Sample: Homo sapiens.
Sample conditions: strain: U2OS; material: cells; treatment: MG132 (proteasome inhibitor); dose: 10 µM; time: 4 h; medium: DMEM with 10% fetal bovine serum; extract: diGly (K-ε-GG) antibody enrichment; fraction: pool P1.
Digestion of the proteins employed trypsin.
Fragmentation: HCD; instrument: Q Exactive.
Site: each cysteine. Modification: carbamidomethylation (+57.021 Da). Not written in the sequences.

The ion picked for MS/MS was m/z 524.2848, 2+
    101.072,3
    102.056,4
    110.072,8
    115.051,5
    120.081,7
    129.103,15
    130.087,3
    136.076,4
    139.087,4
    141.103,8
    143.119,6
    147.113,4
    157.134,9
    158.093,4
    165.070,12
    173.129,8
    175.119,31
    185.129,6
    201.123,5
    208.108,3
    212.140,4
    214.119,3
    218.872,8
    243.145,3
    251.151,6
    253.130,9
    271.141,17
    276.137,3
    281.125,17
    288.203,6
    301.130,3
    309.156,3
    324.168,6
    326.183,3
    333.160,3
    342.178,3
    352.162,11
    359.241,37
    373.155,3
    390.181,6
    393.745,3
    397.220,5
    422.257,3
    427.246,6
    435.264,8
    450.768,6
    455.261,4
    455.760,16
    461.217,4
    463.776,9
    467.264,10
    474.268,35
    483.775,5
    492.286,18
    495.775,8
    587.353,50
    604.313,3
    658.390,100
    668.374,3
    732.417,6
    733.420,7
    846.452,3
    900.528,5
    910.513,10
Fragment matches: [(175.119, "y1 +R"), (288.203, "y2 +I"), (359.241, "y3 +A"), (474.268, "y4 +D"), (587.353, "y5 +L"), (658.390, "y6 +A"), (900.528, "y7 +K(gg)"), (450.768, "y7^2+"), (390.181, "b2 +M(ox)K(gg)"), (461.217, "b3 +A"), (158.093, "y1-17"), (326.183, "b2-64"), (373.155, "b2-17"), (397.220, "b3-64"), (492.286, "precursor-64^2+"), (157.134, "int. AL-28"), (185.129, "int. AL")]
Candidates, best first:
- M(ox)K(gg)ALDAIR [confident]
Elemental formula: C43H78N14O14S
Mass error: +0.7 ppm
Bonds covered: 7 of 7
From protein: Protein C1orf43 (C1orf43, Q9BWL3)
Position in protein: 104-111
Protein's organism: Homo sapiens
Residues whose order the peaks leave open: none